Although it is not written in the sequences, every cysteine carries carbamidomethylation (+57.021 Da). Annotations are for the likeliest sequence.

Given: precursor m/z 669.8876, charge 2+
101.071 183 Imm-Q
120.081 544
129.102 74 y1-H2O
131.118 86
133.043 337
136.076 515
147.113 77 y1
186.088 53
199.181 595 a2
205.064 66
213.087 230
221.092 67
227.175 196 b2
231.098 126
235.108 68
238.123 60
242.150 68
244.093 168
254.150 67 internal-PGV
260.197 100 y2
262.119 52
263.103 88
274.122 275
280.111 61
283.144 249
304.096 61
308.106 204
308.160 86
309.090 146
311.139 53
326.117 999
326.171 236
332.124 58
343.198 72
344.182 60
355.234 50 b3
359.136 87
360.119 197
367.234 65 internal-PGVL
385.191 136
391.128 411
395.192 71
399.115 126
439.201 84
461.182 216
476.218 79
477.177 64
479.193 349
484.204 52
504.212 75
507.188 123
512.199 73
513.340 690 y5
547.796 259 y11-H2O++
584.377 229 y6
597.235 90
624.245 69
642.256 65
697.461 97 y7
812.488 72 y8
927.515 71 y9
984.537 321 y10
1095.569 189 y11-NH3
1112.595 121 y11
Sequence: IIQGDDLAPGVLK - 0.99
Elemental formula: C60H103N15O19
Theoretical neutral mass: 1337.7555 Da
Precursor mass error: +3.9 ppm
Backbone bonds with an ion: 9 of 12
Species: Legionella pneumophila
Neutral mass: 1337.761 Da

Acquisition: Sample organism: Legionella pneumophila. Digest: trypsin. These are HCD spectra acquired on Q Exactive.